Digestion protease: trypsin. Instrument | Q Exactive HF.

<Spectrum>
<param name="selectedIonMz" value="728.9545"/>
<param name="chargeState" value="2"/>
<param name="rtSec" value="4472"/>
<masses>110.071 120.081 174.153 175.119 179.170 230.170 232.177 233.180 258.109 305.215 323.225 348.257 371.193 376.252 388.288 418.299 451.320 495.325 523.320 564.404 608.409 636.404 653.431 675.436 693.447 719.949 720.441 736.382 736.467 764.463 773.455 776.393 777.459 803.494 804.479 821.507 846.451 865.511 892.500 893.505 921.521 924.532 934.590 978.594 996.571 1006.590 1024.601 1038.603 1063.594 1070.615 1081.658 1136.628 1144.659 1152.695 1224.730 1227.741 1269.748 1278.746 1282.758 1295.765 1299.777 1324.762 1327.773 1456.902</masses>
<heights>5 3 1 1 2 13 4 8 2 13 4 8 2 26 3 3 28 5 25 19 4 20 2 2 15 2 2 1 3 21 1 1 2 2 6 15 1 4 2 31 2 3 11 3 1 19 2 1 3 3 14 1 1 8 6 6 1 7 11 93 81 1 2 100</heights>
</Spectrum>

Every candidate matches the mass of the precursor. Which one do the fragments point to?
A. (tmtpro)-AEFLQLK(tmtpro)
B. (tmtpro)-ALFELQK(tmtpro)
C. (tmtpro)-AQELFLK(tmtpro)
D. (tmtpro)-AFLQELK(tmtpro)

The answer is D. Number of matched b and y ions: 6 for A, 6 for B, 6 for C and 12 for D.

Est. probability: 99%
Peak annotations:
451.320	y1+ +K(tmtpro)
564.404	y2+ +L
693.447	y3+ +E
821.507	y4+ +Q
934.590	y5+ +L
1081.658	y6+ +F
376.252	b1+ +(tmtpro)-A
523.320	b2+ +F
636.404	b3+ +L
764.463	b4+ +Q
893.505	b5+ +E
1006.590	b6+ +L
675.436	y3-H2O+
803.494	y4-H2O+
804.479	y4-NH3+
348.257	a1+
495.325	a2+
608.409	a3+
736.467	a4+
865.511	a5+
978.594	a6+
719.949	p-H2O++
720.441	p-NH3++
1456.902	p+
371.193	int LQE
120.081	immonium F
305.215	intact tag